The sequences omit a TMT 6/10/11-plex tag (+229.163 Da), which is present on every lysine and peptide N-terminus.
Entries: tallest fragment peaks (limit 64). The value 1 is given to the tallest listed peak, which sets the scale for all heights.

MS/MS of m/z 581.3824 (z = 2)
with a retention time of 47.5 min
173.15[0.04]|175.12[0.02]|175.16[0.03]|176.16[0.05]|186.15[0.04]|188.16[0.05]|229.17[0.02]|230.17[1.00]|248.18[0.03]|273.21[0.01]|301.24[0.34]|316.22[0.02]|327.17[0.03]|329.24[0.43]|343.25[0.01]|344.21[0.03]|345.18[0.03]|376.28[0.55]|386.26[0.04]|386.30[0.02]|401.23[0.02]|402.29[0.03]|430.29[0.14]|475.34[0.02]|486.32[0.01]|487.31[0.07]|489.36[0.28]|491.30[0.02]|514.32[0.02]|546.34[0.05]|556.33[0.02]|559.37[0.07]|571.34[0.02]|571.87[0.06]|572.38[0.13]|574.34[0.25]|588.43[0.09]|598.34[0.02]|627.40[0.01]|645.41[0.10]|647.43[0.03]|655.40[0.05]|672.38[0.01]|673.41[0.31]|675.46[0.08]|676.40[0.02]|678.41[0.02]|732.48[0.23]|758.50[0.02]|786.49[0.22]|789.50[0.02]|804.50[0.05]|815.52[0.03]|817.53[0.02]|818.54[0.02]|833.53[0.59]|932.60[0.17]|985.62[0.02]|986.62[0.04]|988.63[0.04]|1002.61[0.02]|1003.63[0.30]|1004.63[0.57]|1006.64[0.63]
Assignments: y1 = 376.28, y2 = 489.36, y3 = 588.43, y4 = 675.46, y5 = 732.48, y6 = 833.53, b1 = 329.24, b2 = 430.29, b3 = 487.31, b4 = 574.34, b5 = 673.41, b6 = 786.49, y6-18 = 815.52, b4-18 = 556.33, b5-18 = 655.40, a1 = 301.24, a2 = 402.29, a4 = 546.34, a5 = 645.41, a6 = 758.50, p-18(2+) = 572.38, int. TGSV = 345.18, whole tag = 230.17
Sequence: VTGSVIK
Match probability: 99%
PTMs: only the fixed ones
Calculated monoisotopic mass: 1160.7535 Da
Intensity explained: 65%
Bond coverage: 6 of 6
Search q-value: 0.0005
Looks chimeric with: NGLGTLK [z=2] - b2 = 401.23, b3 = 514.32, b4 = 571.34, y4 = 647.43, b5 = 672.38, y6 = 817.53

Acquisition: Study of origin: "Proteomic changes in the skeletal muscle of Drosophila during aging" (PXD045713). Derived from Drosophila melanogaster. Sample conditions: run type: fraction series; strain: w1118; material: thorax (skeletal muscle), male; mixed conditions: age 1 week and 8 weeks; fraction: 2. Enzyme: trypsin. Acquisition: HCD on Orbitrap Fusion.